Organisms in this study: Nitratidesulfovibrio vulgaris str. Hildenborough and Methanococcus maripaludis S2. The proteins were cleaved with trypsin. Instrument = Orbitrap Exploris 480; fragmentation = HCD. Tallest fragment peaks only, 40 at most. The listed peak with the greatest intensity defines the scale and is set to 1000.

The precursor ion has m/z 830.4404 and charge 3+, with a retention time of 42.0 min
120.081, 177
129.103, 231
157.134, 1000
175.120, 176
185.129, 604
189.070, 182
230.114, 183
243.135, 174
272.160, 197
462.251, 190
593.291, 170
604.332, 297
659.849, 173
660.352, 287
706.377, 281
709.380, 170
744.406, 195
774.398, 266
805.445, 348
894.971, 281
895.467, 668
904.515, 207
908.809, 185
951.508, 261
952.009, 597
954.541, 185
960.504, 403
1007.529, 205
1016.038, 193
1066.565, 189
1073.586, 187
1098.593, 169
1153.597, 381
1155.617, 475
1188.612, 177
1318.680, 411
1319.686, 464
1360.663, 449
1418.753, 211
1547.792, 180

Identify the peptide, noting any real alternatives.
1. ALSSTQIELEVYGGHVVLMGMVR (prob. 99%)

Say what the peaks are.
y1 = 175.120; y4 = 462.251; y5 = 593.291; y6 = 706.377; y7 = 805.445; y8 = 904.515; y10 = 1098.593; y11 = 1155.617; y12 = 1318.680; y12^2 = 659.849; y13^2 = 709.380; y16^2 = 894.971; y17^2 = 951.508; b2 = 185.129; b3 = 272.160; a2 = 157.134; TQ internal = 230.114; IE internal = 243.135; y12+i = 1319.686
Apparently also in the isolation window: GMLGDDIQDILQDTK, charge 2, m/z 831.41; its peaks: b2 = 189.070; y5 = 604.332; y8 = 960.504; y9 = 1073.586; y10 = 1188.612; y12 = 1360.663